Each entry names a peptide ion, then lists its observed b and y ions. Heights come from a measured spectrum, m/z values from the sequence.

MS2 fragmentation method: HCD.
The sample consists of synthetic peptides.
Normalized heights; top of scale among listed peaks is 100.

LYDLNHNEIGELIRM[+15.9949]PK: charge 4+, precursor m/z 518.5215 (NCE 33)
147.113 53 = y1
244.166 17 = y2
330.697 3 = y5^2
387.239 13 = y6^2
391.201 23 = y3
392.182 10 = b3
480.271 11 = y8^2
484.926 27 = y12^3
522.940 22 = y13^3
536.813 18 = y9^2
547.302 15 = y4
560.635 26 = y14^3
560.962 24 = b14^3
598.977 100 = y15^3
601.334 11 = y10^2
653.332 71 = y16^3
658.356 38 = y11^2
660.386 15 = y5
726.885 38 = y12^2
773.470 9 = y6
783.906 26 = y13^2
840.448 12 = y14^2
840.939 4 = b14^2
897.962 10 = y15^2
902.513 4 = y7
959.534 18 = y8

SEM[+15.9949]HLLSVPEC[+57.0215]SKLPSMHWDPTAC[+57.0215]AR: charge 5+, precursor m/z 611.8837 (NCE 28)
175.119 4 = y1
217.082 6 = b2
251.092 1 = b4^2
307.634 2 = b5^2
338.166 7 = y6^2
364.176 4 = b6^2
406.187 3 = y3
407.692 4 = b7^2
476.876 2 = y12^3
477.224 6 = y4
501.176 6 = b4
557.248 4 = y9^2
570.274 8 = b10^2
614.260 14 = b5
639.624 6 = y16^3
675.324 32 = y6
682.638 5 = y17^3
714.811 12 = y12^2
714.989 100 = y18^3
727.344 10 = b6
748.012 4 = y19^3
771.353 6 = y13^2
777.022 6 = y20^3
790.351 11 = y7
814.376 16 = b7
835.401 7 = y14^2
852.412 4 = y22^3
913.445 4 = b8
976.431 6 = y8
1071.979 4 = y18^2

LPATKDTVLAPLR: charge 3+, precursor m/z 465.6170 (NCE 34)
175.119 29 = y1
193.132 17 = y3^2
211.144 16 = b2
228.650 4 = y4^2
282.181 5 = b3
285.192 4 = y5^2
288.203 5 = y2
364.203 3 = b7^2
385.250 82 = y7^2
385.256 82 = y3
413.737 4 = b8^2
456.293 88 = y4
506.811 10 = y9^2
557.335 9 = y10^2
569.377 100 = y5
592.854 14 = y11^2
641.380 32 = y12^2
668.445 10 = y6
727.398 5 = b7
769.493 15 = y7
826.467 10 = b8
884.520 25 = y8
1012.615 6 = y9
1113.663 3 = y10

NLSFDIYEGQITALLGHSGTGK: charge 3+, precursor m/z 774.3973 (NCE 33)
147.113 8 = y1
204.134 9 = y2
228.134 100 = b2
305.182 4 = y3
315.166 22 = b3
362.203 15 = y4
449.235 25 = y5
521.288 7 = y11^2
577.262 10 = b5
577.830 4 = y12^2
586.294 22 = y6
643.316 73 = y7
670.370 17 = y14^2
690.346 5 = b6
734.891 17 = y15^2
756.400 52 = y8
816.423 60 = y16^2
869.484 36 = y9
872.965 14 = y17^2
930.479 17 = y18^2
940.521 36 = y10
1004.013 10 = y19^2
1041.569 77 = y11
1047.529 23 = y20^2
1154.653 34 = y12
1282.711 10 = y13
1339.733 38 = y14
1468.775 21 = y15
1631.839 15 = y16

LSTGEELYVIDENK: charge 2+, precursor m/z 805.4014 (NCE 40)
147.113 67 = y1
201.123 60 = b2
261.156 96 = y2
390.198 43 = y3
505.225 100 = y4
618.309 71 = y5
717.378 44 = y6
880.441 42 = y7
993.525 13 = y8
1122.568 10 = y9

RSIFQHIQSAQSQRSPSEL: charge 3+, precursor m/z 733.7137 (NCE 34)
132.102 12 = y1
357.224 7 = b3
385.209 66 = b6^2
441.751 22 = b7^2
445.229 4 = y4
504.293 16 = b4
505.780 17 = b8^2
632.352 100 = b5
688.362 6 = y6
769.410 48 = b6
816.421 9 = y7
882.494 9 = b7
903.453 15 = y8
1010.553 7 = b8
1031.512 19 = y9
1102.549 14 = y10
1189.581 29 = y11
1317.639 27 = y12

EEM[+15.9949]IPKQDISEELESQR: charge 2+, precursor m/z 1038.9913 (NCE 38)
175.119 29 = y1
259.092 56 = b2
303.178 9 = y2
390.210 49 = y3
406.128 70 = b3
519.252 16 = y4
632.336 34 = y5
731.363 11 = y12^2
744.360 3 = b6
761.379 33 = y6
779.889 11 = y13^2
872.418 4 = b7
890.421 14 = y7
977.453 64 = y8
1090.537 70 = y9
1187.561 4 = b10
1205.564 49 = y10
1316.604 27 = b11
1333.623 49 = y11
1461.718 13 = y12
1558.771 100 = y13
1671.855 2 = y14

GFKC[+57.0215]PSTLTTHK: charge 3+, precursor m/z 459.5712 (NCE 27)
147.113 9 = y1
205.097 13 = b2
243.637 7 = y4^2
247.115 2 = b4^2
284.172 23 = y2
295.641 10 = b5^2
300.179 16 = y5^2
333.192 8 = b3
339.157 11 = b6^2
350.703 9 = y6^2
385.219 23 = y3
389.681 5 = b7^2
442.745 10 = y8^2
446.223 4 = b8^2
486.267 100 = y4
493.223 46 = b4
496.747 1 = b9^2
522.761 23 = y9^2
586.808 46 = y10^2
590.276 5 = b5
599.351 63 = y5
615.800 1 = b11^2
677.308 8 = b6
700.399 52 = y6
778.355 20 = b7
787.431 10 = y7
884.484 20 = y8
891.439 1 = b8
1044.514 5 = y9
1093.535 1 = b10